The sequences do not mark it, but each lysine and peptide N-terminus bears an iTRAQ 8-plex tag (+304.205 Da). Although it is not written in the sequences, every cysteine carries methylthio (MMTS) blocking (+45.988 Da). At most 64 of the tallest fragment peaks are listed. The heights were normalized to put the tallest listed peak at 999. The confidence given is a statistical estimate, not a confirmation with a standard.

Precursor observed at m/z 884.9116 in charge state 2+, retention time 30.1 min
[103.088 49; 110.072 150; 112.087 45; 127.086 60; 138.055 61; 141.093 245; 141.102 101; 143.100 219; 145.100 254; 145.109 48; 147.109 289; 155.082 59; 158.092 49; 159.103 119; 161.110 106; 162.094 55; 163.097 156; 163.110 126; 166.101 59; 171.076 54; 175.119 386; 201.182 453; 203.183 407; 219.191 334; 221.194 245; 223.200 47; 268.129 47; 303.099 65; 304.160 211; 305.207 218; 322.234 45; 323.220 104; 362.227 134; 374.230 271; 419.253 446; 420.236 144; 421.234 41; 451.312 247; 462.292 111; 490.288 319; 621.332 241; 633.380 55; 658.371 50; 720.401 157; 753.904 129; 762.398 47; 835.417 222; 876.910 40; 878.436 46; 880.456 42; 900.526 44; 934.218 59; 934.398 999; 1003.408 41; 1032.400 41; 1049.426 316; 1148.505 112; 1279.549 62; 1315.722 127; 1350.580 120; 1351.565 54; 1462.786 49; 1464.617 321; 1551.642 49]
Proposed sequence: NAMVN(deam)GSWGNEER
Posterior probability: 0.99
Alternative assignments: nothing close
Theoretical neutral mass: 1767.8153 Da
Precursor error: -3.8 ppm
Matched intensity: 38%
Bond coverage: 7 of 12
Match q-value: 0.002
Neutral mass: 1767.809 Da
Residues whose order the peaks leave open: G6-E11
Assignments: 934.398 = y8, 419.253 = b1, 175.119 = y1, 490.288 = b2, 1049.426 = y9, 621.332 = b3, 835.417 = b5, 304.160 = y2, 720.401 = b4, 1350.580 = y12, 1148.505 = y10, 462.292 = a2, 1279.549 = y11, 158.092 = y1-NH3, 112.087 = Imm-R-NH3, 1032.400 = y9-NH3

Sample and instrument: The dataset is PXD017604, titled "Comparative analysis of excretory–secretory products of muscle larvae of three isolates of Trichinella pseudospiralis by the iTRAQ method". Species: Trichinella pseudospiralis. ES proteins digested enzymatically, labelled with iTRAQ (113/117 USA, 114/118 AUS, 115/119 RUS), pooled and fractionated; LC-MS/MS on Q Exactive. Experimental condition: material: excretory-secretory products of muscle larvae; time: muscle larva stage; isolates mixed: USA, Australia, Russia (2 channels each). Cleavage enzyme: trypsin. MS used: Q Exactive.